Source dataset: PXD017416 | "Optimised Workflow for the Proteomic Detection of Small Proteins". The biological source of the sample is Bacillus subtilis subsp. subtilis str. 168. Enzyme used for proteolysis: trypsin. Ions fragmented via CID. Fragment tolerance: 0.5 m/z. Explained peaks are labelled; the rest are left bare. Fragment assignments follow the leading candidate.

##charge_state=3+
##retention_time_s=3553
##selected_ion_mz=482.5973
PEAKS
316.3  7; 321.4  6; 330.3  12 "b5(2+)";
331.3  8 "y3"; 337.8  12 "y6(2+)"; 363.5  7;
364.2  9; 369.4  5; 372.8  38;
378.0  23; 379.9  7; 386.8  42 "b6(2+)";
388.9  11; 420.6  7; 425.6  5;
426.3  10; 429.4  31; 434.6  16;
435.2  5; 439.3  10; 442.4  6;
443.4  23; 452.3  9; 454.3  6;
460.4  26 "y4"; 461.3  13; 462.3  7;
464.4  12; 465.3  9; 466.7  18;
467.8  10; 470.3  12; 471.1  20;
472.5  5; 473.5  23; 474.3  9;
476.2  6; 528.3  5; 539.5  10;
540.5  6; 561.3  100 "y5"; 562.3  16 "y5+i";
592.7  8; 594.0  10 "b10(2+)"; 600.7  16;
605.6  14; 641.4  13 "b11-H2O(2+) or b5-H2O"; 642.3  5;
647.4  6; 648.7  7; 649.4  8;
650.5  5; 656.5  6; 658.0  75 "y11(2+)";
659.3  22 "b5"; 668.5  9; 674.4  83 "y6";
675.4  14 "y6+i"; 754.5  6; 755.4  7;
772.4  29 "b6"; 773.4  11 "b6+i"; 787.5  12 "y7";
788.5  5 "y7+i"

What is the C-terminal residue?
That is lysine (K).

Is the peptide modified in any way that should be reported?
No modifications to list.

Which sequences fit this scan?
MNRQELITEALK (99%)

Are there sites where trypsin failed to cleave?
Yes; the enzyme missed 1, after R3.

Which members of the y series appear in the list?
y3, y4, y5, y6, y7 and y11.